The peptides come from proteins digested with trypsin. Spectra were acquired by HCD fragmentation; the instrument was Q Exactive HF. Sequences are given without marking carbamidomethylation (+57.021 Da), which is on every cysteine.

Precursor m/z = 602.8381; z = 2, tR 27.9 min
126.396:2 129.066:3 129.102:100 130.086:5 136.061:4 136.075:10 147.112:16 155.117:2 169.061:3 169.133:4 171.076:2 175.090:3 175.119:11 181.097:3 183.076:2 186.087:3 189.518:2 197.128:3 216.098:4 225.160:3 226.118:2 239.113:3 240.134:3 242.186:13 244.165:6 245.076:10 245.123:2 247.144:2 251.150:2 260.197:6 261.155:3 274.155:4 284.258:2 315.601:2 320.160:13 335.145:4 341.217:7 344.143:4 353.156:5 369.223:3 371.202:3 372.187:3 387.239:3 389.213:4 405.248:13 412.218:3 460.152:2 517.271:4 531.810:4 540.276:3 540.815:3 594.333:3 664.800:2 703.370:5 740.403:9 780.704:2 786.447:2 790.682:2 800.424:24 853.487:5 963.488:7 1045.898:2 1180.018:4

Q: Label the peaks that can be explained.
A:
  147.112 y1
  261.155 y2
  389.213 y3
  517.271 y4
  703.370 y6
  800.424 y7
  963.488 y8
  242.186 b2
  405.248 b3
  129.102 y1-H2O
  130.086 y1-NH3
  371.202 y3-H2O
  372.187 y3-NH3
  225.160 b2-NH3
  387.239 b3-H2O
  412.218 int. PVSQ
  540.276 int. PVSQQ
  136.075 imm(Y)

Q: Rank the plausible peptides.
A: LKYPVSQQNK [0.99]

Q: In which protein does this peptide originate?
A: Tyrosine-protein kinase BTK (BTK, Q06187), residues 373 to 382.